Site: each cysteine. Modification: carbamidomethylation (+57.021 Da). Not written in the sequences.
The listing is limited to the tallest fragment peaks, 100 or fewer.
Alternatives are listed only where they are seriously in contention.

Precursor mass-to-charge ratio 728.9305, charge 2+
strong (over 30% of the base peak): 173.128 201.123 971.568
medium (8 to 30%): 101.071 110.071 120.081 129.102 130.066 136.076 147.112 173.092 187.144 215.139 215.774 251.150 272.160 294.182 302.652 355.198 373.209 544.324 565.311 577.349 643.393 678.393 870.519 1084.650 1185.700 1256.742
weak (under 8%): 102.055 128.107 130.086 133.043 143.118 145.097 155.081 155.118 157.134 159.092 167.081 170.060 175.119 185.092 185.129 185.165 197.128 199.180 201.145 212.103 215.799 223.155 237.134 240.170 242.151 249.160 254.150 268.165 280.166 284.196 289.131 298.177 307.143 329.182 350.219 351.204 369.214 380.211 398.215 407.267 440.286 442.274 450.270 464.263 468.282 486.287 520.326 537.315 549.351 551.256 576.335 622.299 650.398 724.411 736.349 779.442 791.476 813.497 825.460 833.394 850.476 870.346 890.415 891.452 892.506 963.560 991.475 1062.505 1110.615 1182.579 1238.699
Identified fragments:
a2 173.128
b2 201.123
y9 971.568
y8 870.519
y4 544.324
F immonium 120.081
b3 272.160
b4-H2O 355.198
H immonium 110.071
int. TL-CO 187.144
y1-H2O 129.102
y12 1256.742
int. HL 251.150
b4 373.209
y1 147.112
int. AT 173.092
int. TL 215.139
y11 1185.700
y2 294.182
y5 643.393
y10 1084.650
y3 407.267
b3-H2O 254.150
b5-H2O 468.282
y1-NH3 130.086
y7 813.497
int. IVH 350.219
b5 486.287
int. HL-CO 223.155
int. AT-CO 145.097
int. TL-H2O 197.128
int. AT-H2O 155.081
int. VH 237.134
int. LTGG 329.182
int. HLF 398.215
Peptide matches:
1) TVATLTGGIVHLFK | very strong, 99%
Modifications: none
Elemental formula: C68H113N17O18
Monoisotopic mass: 1455.8449 Da
Bond coverage: 11 of 13
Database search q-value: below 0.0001
Measured neutral mass: 1455.846 Da

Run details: The sample originates from Echinococcus multilocularis. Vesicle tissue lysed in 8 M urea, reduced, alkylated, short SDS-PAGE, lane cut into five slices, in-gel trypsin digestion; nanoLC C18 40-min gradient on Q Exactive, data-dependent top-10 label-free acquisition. The sample: material: metacestode vesicle tissue; method: nanoLC C18, Q Exactive, data-dependent label-free. The protease used was trypsin. MS/MS fragmentation: HCD.